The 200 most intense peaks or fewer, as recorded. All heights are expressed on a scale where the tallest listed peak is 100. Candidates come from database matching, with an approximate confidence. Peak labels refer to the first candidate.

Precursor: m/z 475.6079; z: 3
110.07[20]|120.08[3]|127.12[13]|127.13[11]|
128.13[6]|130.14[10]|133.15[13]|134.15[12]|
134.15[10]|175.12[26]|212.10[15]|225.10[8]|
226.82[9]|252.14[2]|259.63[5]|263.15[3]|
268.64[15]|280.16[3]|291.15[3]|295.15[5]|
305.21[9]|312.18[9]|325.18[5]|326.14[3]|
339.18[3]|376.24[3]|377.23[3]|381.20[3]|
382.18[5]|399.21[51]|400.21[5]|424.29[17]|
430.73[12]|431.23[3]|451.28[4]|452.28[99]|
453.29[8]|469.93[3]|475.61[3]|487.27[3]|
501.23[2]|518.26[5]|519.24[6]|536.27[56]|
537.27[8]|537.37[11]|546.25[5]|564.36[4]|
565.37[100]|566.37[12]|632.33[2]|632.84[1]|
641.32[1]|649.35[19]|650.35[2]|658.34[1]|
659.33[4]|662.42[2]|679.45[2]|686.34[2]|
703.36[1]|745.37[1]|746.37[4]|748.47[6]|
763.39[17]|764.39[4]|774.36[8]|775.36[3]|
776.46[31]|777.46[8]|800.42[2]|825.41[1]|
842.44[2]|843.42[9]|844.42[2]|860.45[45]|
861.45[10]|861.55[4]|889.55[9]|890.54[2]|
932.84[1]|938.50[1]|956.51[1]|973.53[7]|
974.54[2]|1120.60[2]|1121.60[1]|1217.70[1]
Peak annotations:
* 110.07 = immonium H
* 120.08 = immonium F
* 127.12 = reporter ion
* 127.13 = reporter ion
* 128.13 = reporter ion
* 130.14 = reporter ion
* 133.15 = reporter ion
* 134.15 = reporter ion
* 134.15 = reporter ion
* 175.12 = y1
* 212.10 = int PN
* 225.10 = int HS
* 259.63 = y4-H2O^2+
* 268.64 = y4^2+
* 295.15 = y2-NH3
* 305.21 = intact tag
* 312.18 = y2
* 325.18 = y8^3+
* 381.20 = y3-H2O
* 382.18 = y3-NH3
* 399.21 = y3
* 400.21 = y3 iso1
* 424.29 = a1
* 430.73 = y7^2+
* 431.23 = y7^2+ iso1
* 452.28 = b1
* 453.29 = b1 iso1
* 469.93 = prec-NH3^3+
* 475.61 = prec^3+
* 487.27 = y8^2+
* 518.26 = y4-H2O
* 519.24 = y4-NH3
* 536.27 = y4
* 537.27 = y4 iso1
* 537.37 = a2
* 565.37 = b2
* 566.37 = b2 iso1
* 632.33 = y5-NH3
* 649.35 = y5
* 650.35 = y5 iso1
* 662.42 = b3
* 686.34 = int PNLHSH
* 746.37 = y6-NH3
* 748.47 = a4
* 763.39 = y6
* 764.39 = y6 iso1
* 776.46 = b4
* 777.46 = b4 iso1
* 842.44 = y7-H2O
* 843.42 = y7-NH3
* 844.42 = y7-NH3 iso1
* 860.45 = y7
* 861.45 = y7 iso1
* 861.55 = a5
* 889.55 = b5
* 890.54 = b5 iso1
* 956.51 = y8-NH3
* 973.53 = y8
Call: (tmtpro)-FLPNLHSHR
Confidence: 99%
Runners-up: n/a
Elemental formula: C59[13C]7H102N18[15N]2O15; Explained intensity: 91%; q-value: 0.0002

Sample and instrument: The digestion used trypsin. The experiment used Orbitrap Fusion Lumos as its mass spectrometer.